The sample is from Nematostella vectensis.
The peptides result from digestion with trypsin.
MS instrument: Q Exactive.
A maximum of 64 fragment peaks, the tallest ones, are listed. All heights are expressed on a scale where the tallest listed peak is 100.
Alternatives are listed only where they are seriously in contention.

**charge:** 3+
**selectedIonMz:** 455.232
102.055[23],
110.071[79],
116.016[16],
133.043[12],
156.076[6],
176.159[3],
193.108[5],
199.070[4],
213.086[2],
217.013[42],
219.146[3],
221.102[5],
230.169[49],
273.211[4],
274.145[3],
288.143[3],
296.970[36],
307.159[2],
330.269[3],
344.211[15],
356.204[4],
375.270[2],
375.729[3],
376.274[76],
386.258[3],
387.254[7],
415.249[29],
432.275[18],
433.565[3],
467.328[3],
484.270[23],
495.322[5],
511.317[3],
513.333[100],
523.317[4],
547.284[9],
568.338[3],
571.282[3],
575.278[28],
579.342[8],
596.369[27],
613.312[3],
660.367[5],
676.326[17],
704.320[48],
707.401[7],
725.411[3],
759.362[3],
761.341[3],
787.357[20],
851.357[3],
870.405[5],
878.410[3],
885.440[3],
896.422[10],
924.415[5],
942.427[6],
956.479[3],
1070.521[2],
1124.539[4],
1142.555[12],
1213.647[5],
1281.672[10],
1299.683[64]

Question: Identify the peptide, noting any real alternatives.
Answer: [+229.1629]-NAC[+57.0215]EM[+15.9949]HK[+229.1629]
Assignment confidence: 0.99
Could also be: none in contention

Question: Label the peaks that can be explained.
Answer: imm E = 102.06, imm H = 110.07, imm C(cam) = 133.04, whole tag = 230.17, b1 = 344.21, y1 = 376.27, a2 = 387.25, b2 = 415.25, y2-H2O = 495.32, y2 = 513.33, a3 = 547.28, b3 = 575.28, y3-CH4SO = 596.37, y3 = 660.37, a4 = 676.33, b4 = 704.32, y4-CH4SO = 725.41, b5-CH4SO = 787.36, b5 = 851.36, y5-CH4SO = 885.44, b6-CH4SO = 924.42, y6-CH4SO = 956.48

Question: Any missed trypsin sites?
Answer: No, none.